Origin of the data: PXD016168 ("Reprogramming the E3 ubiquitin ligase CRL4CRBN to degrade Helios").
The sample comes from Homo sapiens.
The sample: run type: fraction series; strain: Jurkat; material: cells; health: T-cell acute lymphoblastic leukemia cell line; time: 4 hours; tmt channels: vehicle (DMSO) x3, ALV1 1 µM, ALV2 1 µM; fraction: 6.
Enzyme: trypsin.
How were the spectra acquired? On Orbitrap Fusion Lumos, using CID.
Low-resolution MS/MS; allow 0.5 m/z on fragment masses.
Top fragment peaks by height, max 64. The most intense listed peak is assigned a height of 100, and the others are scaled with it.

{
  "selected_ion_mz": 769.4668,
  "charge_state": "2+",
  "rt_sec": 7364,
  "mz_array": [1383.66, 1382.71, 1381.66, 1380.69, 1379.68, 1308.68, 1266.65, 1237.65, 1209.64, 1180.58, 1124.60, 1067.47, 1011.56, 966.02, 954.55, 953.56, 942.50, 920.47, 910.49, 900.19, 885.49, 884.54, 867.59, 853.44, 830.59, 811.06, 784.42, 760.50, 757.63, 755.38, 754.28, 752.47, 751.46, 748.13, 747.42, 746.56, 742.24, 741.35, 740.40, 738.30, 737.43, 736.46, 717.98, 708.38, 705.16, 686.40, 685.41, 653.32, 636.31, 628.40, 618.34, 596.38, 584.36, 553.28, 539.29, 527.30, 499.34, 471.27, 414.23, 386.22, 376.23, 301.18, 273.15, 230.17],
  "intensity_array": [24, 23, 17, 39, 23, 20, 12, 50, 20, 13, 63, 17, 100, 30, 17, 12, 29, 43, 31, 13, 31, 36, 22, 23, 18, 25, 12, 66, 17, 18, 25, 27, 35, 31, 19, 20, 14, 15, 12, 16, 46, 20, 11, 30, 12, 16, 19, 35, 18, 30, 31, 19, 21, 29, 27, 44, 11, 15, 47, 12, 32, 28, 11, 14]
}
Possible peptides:
#1 [TMT6plex]-ALLGTSLGPGLGPR: confident
Elemental formula: C66[13C]4H121N18[15N]O19
Theoretical neutral mass: 1536.9191 Da
Matched intensity: 40%
Cleavages seen: 9 of 13
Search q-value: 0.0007
Protein match: Peroxisomal ATPase PEX6 (PEX6, Q13608)
Location: 106-119
Organism: Homo sapiens
Order taken from the database: S6-L7, P9-L11, P13-R14
Ion assignments: {"a1": 273.15, "b1": 301.18, "a2": 386.22, "b2": 414.23, "a3 or y5": 499.34, "b3": 527.30, "b4": 584.36, "y6": 596.38, "y7-NH3": 636.31, "y7": 653.32, "b5": 685.41, "precursor-H2O++": 760.50, "y9": 853.44, "b7-H2O": 867.59, "b8": 942.50, "y10": 954.55, "y11": 1011.56, "y12": 1124.60, "b11": 1209.64, "y13": 1237.65, "b12": 1266.65}